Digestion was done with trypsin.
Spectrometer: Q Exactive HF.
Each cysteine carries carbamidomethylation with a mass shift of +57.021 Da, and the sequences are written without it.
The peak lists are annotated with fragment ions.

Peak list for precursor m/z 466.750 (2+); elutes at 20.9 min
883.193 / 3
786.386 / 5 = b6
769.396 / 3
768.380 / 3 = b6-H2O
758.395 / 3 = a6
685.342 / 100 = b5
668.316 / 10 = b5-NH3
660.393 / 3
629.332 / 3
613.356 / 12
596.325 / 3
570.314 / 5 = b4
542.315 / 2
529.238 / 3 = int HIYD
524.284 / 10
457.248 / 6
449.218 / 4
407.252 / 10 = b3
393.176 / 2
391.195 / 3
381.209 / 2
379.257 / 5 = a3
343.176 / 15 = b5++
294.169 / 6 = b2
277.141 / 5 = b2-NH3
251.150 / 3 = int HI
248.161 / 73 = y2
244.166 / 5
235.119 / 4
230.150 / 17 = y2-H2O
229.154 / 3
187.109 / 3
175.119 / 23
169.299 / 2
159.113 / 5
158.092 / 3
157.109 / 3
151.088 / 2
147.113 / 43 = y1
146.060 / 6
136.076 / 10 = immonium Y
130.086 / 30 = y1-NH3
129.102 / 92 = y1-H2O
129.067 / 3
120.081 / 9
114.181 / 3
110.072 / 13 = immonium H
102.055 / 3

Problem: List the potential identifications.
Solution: RHIYDTK (99%)